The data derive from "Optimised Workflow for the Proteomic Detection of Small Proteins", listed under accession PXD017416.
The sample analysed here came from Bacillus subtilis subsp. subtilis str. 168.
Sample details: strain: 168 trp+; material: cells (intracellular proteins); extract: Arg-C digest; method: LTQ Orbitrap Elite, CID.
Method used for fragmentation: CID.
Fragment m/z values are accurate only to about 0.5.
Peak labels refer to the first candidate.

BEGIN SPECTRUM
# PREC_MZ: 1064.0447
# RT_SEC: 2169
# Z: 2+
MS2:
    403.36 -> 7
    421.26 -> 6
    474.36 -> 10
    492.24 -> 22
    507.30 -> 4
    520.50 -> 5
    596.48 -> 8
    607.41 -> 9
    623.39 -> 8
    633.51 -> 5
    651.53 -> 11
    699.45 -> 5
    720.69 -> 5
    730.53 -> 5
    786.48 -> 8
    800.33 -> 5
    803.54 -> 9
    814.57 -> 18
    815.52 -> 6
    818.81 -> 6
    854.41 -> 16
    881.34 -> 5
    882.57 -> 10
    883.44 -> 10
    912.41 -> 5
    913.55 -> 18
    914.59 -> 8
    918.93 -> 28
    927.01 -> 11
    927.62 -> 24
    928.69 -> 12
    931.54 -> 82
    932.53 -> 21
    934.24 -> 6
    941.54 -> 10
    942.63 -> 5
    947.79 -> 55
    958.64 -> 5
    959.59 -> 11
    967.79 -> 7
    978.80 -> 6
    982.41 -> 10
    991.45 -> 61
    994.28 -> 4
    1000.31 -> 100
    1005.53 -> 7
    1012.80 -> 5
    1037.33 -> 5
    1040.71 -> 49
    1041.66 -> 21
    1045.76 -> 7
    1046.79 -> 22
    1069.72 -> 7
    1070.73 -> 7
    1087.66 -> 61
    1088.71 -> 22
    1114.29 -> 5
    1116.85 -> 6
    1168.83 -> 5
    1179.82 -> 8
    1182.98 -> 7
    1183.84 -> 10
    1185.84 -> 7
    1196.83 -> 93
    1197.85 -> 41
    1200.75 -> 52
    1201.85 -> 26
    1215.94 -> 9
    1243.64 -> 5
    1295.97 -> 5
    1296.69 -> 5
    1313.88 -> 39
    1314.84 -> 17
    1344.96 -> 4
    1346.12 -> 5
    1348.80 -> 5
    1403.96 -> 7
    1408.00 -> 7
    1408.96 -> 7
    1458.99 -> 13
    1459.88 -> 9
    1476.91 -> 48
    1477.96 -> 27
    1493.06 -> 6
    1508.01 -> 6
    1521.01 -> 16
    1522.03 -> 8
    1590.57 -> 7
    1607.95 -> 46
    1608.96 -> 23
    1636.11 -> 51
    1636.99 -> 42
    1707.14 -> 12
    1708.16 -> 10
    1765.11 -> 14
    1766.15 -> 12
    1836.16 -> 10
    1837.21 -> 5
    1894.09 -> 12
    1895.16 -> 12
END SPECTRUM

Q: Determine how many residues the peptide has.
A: A total of 17 residues.

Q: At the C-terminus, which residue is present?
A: Lysine, i.e. K.

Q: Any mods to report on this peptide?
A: No modification to report.

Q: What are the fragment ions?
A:
y4: 492.24
y5: 607.41
y8: 931.54
y9: 1087.66
y10: 1200.75
y11: 1313.88
y12: 1476.91
y13: 1607.95
y14: 1707.14
y14(2+): 854.41
y15: 1836.16
y15(2+): 918.93
y16(2+): 1000.31
b3: 421.26
b4: 520.50
b5: 651.53
b6: 814.57
b7: 927.62
b8: 1040.71
b9: 1196.83
b11: 1408.00
b12: 1521.01
b13: 1636.11
b14: 1765.11
b15: 1894.09
b15(2+): 947.79
y4-H2O: 474.36
y8-H2O: 913.55
y9-H2O: 1069.72
y11-H2O: 1295.97
b3-H2O: 403.36
b5-H2O: 633.51
b9-NH3: 1179.82
a5: 623.39
a6: 786.48
a9: 1168.83
a12: 1493.06
b16(2+) or y16-H2O(2+): 991.45
b6+i: 815.52
b7+i: 928.69
y8+i: 932.53
b8+i: 1041.66
y9+i: 1088.71
b9+i: 1197.85
y10+i: 1201.85
y11+i: 1314.84
b11+i: 1408.96
y12+i: 1477.96
b12+i: 1522.03
y13+i: 1608.96
b13+i: 1636.99
y14+i: 1708.16
b14+i: 1766.15
y15+i: 1837.21
b15+i: 1895.16

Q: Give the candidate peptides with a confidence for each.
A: KYEVMYIIRPNIDEESK
ID confidence: 99%

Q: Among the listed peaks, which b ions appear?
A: b3, b4, b5, b6, b7, b8, b9, b11, b12, b13, b14 and b15.

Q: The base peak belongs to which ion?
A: m/z 1000.31 = y16(2+); the last 16 residues (YEVMYIIRPNIDEESK), charge 2+.

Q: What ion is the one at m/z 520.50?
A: m/z 520.50 represents b4, namely the first 4 residues (KYEV), charge 1+.

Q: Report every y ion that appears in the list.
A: y4, y5, y8, y9, y10, y11, y12, y13, y14, y15 and y16.